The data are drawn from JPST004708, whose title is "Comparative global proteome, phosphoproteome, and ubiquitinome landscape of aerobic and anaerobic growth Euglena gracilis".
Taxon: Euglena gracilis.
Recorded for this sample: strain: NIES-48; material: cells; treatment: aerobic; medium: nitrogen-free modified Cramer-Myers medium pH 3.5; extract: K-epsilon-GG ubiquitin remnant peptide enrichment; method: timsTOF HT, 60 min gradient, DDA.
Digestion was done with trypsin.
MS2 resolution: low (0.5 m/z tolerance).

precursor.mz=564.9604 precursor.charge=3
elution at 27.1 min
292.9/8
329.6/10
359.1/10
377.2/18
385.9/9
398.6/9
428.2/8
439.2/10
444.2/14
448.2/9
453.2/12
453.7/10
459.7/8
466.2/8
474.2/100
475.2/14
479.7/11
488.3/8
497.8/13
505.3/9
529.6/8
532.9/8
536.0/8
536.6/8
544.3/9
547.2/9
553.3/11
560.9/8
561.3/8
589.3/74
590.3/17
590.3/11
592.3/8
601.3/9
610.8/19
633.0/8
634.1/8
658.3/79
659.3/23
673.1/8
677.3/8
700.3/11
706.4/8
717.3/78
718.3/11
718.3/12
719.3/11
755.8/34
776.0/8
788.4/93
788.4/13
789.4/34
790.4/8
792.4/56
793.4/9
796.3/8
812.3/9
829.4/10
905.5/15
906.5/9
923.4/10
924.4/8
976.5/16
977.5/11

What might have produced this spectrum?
{"FPKFSQGLAQDPTTR": 0.99}

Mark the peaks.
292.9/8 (?)
329.6/10 (?)
359.1/10 (y_3-H2O or y_6 2+)
377.2/18 (y_3)
385.9/9 (?)
398.6/9 (?)
428.2/8 (?)
439.2/10 (?)
444.2/14 (?)
448.2/9 (?)
453.2/12 (b_8 2+)
453.7/10 (?)
459.7/8 (?)
466.2/8 (?)
474.2/100 (y_4)
475.2/14 (y_4 isotope)
479.7/11 (y_9 2+ or b_9-H2O 2+)
488.3/8 (?)
497.8/13 (?)
505.3/9 (?)
529.6/8 (?)
532.9/8 (?)
536.0/8 (?)
536.6/8 (?)
544.3/9 (?)
547.2/9 (?)
553.3/11 (b_10 2+)
560.9/8 (?)
561.3/8 (?)
589.3/74 (y_5)
590.3/17 (?)
590.3/11 (?)
592.3/8 (?)
601.3/9 (b_11-H2O 2+)
610.8/19 (b_11 2+)
633.0/8 (?)
634.1/8 (?)
658.3/79 (?)
659.3/23 (?)
673.1/8 (?)
677.3/8 (?)
700.3/11 (y_6-NH3 or b_13-H2O 2+)
706.4/8 (?)
717.3/78 (y_6)
718.3/11 (?)
718.3/12 (?)
719.3/11 (?)
755.8/34 (?)
776.0/8 (?)
788.4/93 (y_7)
788.4/13 (?)
789.4/34 (?)
790.4/8 (?)
792.4/56 (b_7)
793.4/9 (b_7 isotope)
796.3/8 (?)
812.3/9 (?)
829.4/10 (?)
905.5/15 (b_8)
906.5/9 (b_8 isotope)
923.4/10 (?)
924.4/8 (?)
976.5/16 (b_9)
977.5/11 (b_9 isotope)

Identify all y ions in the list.
y3, y4, y5, y6 and y7.

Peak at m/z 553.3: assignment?
m/z 553.3 is b_10 2+: the first 10 residues (FPKFSQGLAQ), charge 2+.